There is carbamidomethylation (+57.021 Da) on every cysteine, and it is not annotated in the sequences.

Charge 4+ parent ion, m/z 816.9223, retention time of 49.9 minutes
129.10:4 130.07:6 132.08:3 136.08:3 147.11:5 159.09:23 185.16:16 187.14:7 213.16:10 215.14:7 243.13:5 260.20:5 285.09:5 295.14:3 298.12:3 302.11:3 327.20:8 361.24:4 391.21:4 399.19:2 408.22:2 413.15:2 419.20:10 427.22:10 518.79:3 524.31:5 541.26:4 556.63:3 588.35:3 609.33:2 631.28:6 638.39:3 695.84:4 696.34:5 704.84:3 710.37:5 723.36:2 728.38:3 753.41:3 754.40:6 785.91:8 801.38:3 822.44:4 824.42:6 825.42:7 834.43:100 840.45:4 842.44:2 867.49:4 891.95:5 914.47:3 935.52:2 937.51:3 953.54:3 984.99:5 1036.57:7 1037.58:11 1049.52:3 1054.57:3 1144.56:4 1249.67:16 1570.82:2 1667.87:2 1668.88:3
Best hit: IVNPTLDSLTLEWDPPSHPN[+0.9840]GILTEYTLK
Assignment confidence: strong, 95%
Theoretical neutral mass: 3263.6602 Da; Precursor error: -0.0 ppm; Matched intensity: 80%; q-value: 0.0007; Source protein: Neuronal cell adhesion molecule (NRCAM, Q92823); Position in protein: 960-988
Labelled peaks: y1-H2O+ = 129.10, immonium Y = 136.08, y1+ = 147.11, immonium W = 159.09, a2+ = 185.16, internal-TL-CO = 187.14, b2+ = 213.16, internal-TL = 215.14, internal-LE = 243.13, y2+ = 260.20, internal-WD = 302.11, b3+ = 327.20, y3+ = 361.24, internal-PPSH = 419.20, internal-PTLD = 427.22, y4+ = 524.31, y15+++ = 556.63, internal-PPSHPN[+0.9840] = 631.28, b6+ = 638.39, y13-H2O++ = 728.38, b7+ = 753.41, y6+ = 754.40, y14++ = 785.91, b8-H2O+ = 822.44, y15-H2O++ = 825.42, y15++ = 834.43, b8+ = 840.45, y7+ = 867.49, y16++ = 891.95, b9-H2O+ = 935.52, b9+ = 953.54, y17++ = 984.99, b10-H2O+ = 1036.57, y9+ = 1037.58, y18++ = 1049.52, b10+ = 1054.57, y11+ = 1249.67, y14+ = 1570.82, y15+ = 1667.87, y15+ isotope = 1668.88

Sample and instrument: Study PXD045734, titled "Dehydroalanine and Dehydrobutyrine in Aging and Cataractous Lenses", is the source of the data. Sample origin: Homo sapiens. Conditions of this sample: material: lens fiber cells; extract: urea-insoluble fraction. The peptides come from proteins digested with trypsin. Mass spectrometer Q Exactive, fragmentation HCD.